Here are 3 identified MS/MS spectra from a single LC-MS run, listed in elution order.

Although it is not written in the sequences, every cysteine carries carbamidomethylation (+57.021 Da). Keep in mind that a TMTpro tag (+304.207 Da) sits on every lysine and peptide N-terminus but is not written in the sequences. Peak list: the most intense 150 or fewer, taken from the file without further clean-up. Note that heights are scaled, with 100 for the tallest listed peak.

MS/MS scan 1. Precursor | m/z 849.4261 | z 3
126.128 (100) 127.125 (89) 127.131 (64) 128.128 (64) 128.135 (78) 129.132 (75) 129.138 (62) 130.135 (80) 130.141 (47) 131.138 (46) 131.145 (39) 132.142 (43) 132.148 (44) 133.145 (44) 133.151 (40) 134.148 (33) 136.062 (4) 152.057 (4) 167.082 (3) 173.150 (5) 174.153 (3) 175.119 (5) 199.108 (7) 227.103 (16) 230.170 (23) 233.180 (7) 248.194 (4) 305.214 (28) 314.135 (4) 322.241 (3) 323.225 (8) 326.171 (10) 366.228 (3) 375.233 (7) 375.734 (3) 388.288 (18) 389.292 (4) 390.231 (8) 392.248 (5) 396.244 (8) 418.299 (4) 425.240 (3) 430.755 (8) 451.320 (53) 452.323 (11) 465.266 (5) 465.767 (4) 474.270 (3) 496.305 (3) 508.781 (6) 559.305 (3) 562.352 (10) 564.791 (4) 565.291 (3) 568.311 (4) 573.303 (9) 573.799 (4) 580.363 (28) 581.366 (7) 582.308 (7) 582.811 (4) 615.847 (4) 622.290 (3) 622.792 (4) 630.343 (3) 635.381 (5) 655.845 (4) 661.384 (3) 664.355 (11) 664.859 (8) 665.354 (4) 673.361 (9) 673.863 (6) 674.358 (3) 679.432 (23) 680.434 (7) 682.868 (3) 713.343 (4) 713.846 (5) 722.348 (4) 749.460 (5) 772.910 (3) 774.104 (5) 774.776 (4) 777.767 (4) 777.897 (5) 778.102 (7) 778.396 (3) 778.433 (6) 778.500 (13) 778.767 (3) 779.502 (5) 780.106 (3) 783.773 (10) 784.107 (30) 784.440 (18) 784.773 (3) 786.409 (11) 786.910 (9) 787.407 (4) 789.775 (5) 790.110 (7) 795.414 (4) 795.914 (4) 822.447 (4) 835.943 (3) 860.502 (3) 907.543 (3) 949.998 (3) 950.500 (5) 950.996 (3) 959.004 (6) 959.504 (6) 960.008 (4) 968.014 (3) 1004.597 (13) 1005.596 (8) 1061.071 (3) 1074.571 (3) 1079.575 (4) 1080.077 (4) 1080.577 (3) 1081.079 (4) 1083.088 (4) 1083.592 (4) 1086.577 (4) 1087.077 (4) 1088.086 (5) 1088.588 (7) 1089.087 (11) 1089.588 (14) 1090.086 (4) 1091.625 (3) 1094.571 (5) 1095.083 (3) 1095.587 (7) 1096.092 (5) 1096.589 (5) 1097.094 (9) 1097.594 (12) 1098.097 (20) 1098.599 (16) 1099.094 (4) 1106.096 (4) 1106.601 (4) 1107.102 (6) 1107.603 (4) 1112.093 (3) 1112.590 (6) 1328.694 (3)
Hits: {"SSRRS[+79.9663]SSELS[+79.9663]PEVVEK at M+1": "95%"}
Chemical formula: C88[13C]14H177N25[15N]4O41P2
Monoisotopic mass: 2544.2483 Da
Order taken from the database: S2-R3, S5-S10
Peak identities:
- reporter ion, 126.128
- reporter ion, 127.125
- reporter ion, 127.131
- reporter ion, 128.128
- reporter ion, 128.135
- reporter ion, 129.132
- reporter ion, 129.138
- reporter ion, 130.135
- reporter ion, 130.141
- reporter ion, 131.138
- reporter ion, 131.145
- reporter ion, 132.142
- reporter ion, 132.148
- reporter ion, 133.145
- reporter ion, 133.151
- reporter ion, 134.148
- tag ion, 305.214
- int(PEV), 326.171
- b1+, 392.248
- b4++, 396.244
- int(PEVV), 425.240
- b5-H3PO4++, 430.755
- y1+, 451.320
- y1+ iso1, 452.323
- b6-H3PO4++, 474.270
- y2-H2O+, 562.352
- y2+, 580.363
- y2+ iso1, 581.366
- b8-H3PO4++, 582.308
- b8-H3PO4++ iso1, 582.811
- b8-H2O++, 622.290
- b8-H2O++ iso1, 622.792
- b3+, 635.381
- y3+, 679.432
- y3+ iso1, 680.434
- b10-H3PO4++, 722.348
- y4+, 778.500
- y4+ iso1, 779.502
- b5-H3PO4+, 860.502
- y5+, 907.543
- y6+, 1004.597
- y6+ iso1, 1005.596

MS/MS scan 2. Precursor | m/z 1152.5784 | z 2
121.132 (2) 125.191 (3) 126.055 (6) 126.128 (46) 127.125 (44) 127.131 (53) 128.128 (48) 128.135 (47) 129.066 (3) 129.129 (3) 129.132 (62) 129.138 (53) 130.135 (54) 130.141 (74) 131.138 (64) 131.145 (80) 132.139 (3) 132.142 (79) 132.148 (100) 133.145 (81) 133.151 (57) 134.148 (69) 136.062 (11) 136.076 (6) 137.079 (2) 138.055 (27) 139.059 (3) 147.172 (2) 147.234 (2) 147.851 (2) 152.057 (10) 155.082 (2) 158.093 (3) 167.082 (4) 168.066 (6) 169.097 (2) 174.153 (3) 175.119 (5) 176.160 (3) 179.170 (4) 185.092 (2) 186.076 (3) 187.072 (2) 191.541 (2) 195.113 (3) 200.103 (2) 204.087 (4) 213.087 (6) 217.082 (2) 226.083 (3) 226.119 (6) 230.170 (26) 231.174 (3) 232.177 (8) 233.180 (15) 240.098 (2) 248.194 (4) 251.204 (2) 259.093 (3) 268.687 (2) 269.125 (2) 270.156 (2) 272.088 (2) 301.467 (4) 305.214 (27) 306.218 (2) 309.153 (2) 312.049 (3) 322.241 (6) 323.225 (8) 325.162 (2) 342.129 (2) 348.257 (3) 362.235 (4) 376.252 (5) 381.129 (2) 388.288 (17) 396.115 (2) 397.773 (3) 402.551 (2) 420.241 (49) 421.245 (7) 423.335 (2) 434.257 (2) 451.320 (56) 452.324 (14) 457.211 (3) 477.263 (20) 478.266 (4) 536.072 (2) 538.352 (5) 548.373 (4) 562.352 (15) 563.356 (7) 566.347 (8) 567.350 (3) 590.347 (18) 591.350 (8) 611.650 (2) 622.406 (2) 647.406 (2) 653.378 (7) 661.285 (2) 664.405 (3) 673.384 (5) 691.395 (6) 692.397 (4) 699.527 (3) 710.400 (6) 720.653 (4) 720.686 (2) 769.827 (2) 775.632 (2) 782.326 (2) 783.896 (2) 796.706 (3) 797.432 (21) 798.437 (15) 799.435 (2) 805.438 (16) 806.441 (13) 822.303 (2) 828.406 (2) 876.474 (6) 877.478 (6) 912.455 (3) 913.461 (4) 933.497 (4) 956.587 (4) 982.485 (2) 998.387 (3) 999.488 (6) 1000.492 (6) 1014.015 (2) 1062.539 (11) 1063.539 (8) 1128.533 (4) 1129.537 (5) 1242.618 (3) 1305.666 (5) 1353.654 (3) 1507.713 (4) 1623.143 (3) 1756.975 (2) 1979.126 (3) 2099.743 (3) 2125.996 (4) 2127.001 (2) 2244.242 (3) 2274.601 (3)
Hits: {"DGLTNAGELESDSGSDK at M+1": "99%"}
Chemical formula: C82[13C]14H157N21[15N]4O39
Monoisotopic mass: 2302.1422 Da
Order taken from the database: none
Peak identities:
- reporter ion, 126.128
- reporter ion, 127.125
- reporter ion, 127.131
- reporter ion, 128.128
- reporter ion, 128.135
- int(AG), 129.066
- reporter ion, 129.129
- reporter ion, 129.132
- reporter ion, 129.138
- reporter ion, 130.135
- reporter ion, 130.141
- reporter ion, 131.138
- reporter ion, 131.145
- reporter ion, 132.139
- reporter ion, 132.142
- reporter ion, 132.148
- reporter ion, 133.145
- reporter ion, 133.151
- reporter ion, 134.148
- int(GE), 187.072
- int(ES), 217.082
- tag ion, 305.214
- tag ion iso1, 306.218
- b1+, 420.241
- b1+ iso1, 421.245
- y1+, 451.320
- y1+ iso1, 452.324
- b2+, 477.263
- b2+ iso1, 478.266
- a3+, 562.352
- a3+ iso1, 563.356
- y2+, 566.347
- y2+ iso1, 567.350
- b3+, 590.347
- b3+ iso1, 591.350
- y3+, 653.378
- b4-H2O+, 673.384
- b4+, 691.395
- b4+ iso1, 692.397
- y4+, 710.400
- y5+, 797.432
- y5+ iso1, 798.437
- y5+ iso2, 799.435
- b5+, 805.438
- b5+ iso1, 806.441
- b6+, 876.474
- b6+ iso1, 877.478
- y6+, 912.455
- y6+ iso1, 913.461
- b7+, 933.497
- y7+, 999.488
- y7+ iso1, 1000.492
- b8+, 1062.539
- b8+ iso1, 1063.539
- y8+, 1128.533
- y8+ iso1, 1129.537

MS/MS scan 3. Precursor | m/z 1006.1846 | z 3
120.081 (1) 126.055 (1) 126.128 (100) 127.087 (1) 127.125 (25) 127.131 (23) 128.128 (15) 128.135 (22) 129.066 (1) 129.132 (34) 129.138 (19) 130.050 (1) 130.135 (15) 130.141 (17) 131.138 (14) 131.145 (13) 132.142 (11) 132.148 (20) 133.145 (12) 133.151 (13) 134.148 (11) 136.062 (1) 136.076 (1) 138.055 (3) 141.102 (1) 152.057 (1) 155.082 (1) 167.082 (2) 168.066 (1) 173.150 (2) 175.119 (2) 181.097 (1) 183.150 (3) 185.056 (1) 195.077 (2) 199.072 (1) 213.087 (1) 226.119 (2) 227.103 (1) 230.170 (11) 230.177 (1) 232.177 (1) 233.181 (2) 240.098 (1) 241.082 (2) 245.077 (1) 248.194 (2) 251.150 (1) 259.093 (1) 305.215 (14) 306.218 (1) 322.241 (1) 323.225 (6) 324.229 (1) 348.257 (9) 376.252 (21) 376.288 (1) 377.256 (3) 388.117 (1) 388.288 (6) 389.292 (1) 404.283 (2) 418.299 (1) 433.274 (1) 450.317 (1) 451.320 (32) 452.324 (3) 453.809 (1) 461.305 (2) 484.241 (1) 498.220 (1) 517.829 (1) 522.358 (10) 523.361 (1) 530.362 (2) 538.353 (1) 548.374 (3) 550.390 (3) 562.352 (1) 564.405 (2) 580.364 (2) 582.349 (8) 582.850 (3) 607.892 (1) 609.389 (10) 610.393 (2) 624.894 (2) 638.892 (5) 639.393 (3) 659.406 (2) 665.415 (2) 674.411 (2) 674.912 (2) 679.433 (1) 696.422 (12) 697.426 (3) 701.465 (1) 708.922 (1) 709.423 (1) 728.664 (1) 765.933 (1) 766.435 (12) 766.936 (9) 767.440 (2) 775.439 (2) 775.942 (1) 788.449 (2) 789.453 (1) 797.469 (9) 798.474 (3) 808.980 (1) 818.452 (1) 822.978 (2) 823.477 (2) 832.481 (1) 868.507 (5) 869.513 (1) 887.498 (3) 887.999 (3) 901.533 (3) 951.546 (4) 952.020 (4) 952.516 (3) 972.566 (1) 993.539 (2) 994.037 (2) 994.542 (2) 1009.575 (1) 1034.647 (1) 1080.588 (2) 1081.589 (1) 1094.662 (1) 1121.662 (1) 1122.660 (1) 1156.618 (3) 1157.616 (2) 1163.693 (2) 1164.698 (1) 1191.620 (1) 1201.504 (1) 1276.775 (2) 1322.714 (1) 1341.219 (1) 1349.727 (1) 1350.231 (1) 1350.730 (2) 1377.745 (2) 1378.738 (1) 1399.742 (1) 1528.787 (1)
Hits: {"APKEELAS[+79.9663]DLEEM[+15.9949]ATSSAK at M+1": "99%"}
Chemical formula: C107[13C]21H215N24[15N]6O47PS
Monoisotopic mass: 3014.5341 Da
Order taken from the database: P2-E4, S8-M13
Peak identities:
- reporter ion, 126.128
- reporter ion, 127.125
- reporter ion, 127.131
- reporter ion, 128.128
- reporter ion, 128.135
- reporter ion, 129.132
- reporter ion, 129.138
- reporter ion, 130.135
- reporter ion, 130.141
- reporter ion, 131.138
- reporter ion, 131.145
- reporter ion, 132.142
- reporter ion, 132.148
- reporter ion, 133.145
- reporter ion, 133.151
- reporter ion, 134.148
- int(EE-H2O), 241.082
- int(EE), 259.093
- tag ion, 305.215
- tag ion iso1, 306.218
- a1+, 348.257
- b1+, 376.252
- b1+ iso1, 377.256
- y1+, 451.320
- y1+ iso1, 452.324
- b4++, 517.829
- y2+, 522.358
- y2+ iso1, 523.361
- int(PK), 530.362
- int(KE), 562.352
- b5++, 582.349
- b5++ iso1, 582.850
- y3+, 609.389
- y3+ iso1, 610.393
- b6++, 638.892
- b6++ iso1, 639.393
- int(PKE), 659.406
- b7++, 674.411
- b7++ iso1, 674.912
- y4+, 696.422
- y4+ iso1, 697.426
- b8-H3PO4++, 708.922
- b8-H3PO4++ iso1, 709.423
- b9-H3PO4++, 766.435
- b9-H3PO4++ iso1, 766.936
- b9-H3PO4++ iso2, 767.440
- int(PKEE), 788.449
- int(PKEE) iso1, 789.453
- y5+, 797.469
- y5+ iso1, 798.474
- b10-H3PO4++, 822.978
- b10-H3PO4++ iso1, 823.477
- y6+, 868.507
- y6+ iso1, 869.513
- b11-H3PO4++, 887.498
- b11-H3PO4++ iso1, 887.999
- int(PKEEL), 901.533
- y7-CH4SO+, 951.546
- b12-H3PO4++, 952.020
- b12-H3PO4++ iso1, 952.516
- int(PKEELA), 972.566
- b4+, 1034.647
- y8-CH4SO+, 1080.588
- y8-CH4SO+ iso1, 1081.589
- b5+, 1163.693
- b5+ iso1, 1164.698
- b6+, 1276.775
- y10-CH4SO+, 1322.714

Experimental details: This sample is of Mus musculus origin. The sample: run type: fraction series; material: leukemia cells from xenograft; health: CRLF2-rearranged Ph-like B-cell acute lymphoblastic leukemia; treatment: ruxolitinib in vivo; extract: TiO2 phosphopeptide enrichment; mixed channels: ruxolitinib 0, 3, 7, 28, 56 days in two xenograft models; fraction: 14. The sample was digested using trypsin. How were the spectra acquired? On Q Exactive HF, using HCD.